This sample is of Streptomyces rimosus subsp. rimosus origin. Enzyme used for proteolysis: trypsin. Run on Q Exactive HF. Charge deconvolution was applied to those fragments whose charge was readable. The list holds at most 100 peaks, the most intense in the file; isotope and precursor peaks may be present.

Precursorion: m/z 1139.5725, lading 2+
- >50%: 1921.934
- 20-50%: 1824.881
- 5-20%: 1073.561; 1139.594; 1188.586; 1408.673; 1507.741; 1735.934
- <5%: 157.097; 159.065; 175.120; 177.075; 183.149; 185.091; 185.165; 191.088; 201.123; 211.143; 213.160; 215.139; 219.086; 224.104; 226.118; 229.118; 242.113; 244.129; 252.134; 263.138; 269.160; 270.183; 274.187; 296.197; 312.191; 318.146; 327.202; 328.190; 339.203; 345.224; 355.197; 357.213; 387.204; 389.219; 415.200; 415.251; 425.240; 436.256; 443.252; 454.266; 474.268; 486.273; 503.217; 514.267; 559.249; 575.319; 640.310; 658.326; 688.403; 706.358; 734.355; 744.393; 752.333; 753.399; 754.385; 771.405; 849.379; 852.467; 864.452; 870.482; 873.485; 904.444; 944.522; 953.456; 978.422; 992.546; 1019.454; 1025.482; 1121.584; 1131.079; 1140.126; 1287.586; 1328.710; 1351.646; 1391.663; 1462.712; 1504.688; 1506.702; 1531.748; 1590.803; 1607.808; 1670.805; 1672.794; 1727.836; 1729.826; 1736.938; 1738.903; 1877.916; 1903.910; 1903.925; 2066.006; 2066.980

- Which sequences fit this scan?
  LVGSPPGYVGYDEAGQLTEAVR
Match confidence: confident, 99%
Competing matches: n/a

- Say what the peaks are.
  - 157.097: int(VG)
- 175.120: y1
- 185.091: int(SP)
- 185.165: a2
- 213.160: b2
- 215.139: int(LT)
- 224.104: int(GSP-H2O)
- 226.118: int(VGS-H2O)
- 242.113: int(GSP)
- 244.129: int(VGS)
- 252.134: int(PPG)
- 263.138: int(YV)
- 270.183: b3
- 274.187: y2
- 318.146: int(PGY)
- 339.203: b4-H2O
- 345.224: y3
- 357.213: b4
- 415.200: int(PPGY)
- 436.256: b5-H2O
- 454.266: b5
- 474.268: y4
- 514.267: int(PPGYV)
- 575.319: y5
- 688.403: y6
- 753.399: b8-H2O
- 771.405: b8
- 852.467: b9-H2O
- 870.482: b9
- 873.485: y8
- 944.522: y9
- 1073.561: y10
- 1188.586: y11
- 1351.646: y12
- 1391.663: y13-NH3
- 1408.673: y13
- 1507.741: y14
- 1670.805: y15
- 1727.836: y16
- 1824.881: y17
- 1903.925: y18-H2O
- 1921.934: y18
- 2066.006: y20

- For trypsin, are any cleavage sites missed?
  None.

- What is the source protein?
  ATP-dependent Clp protease ATP-binding subunit ClpC (clpC1, A0ABY3YVF4), residues 609 to 630.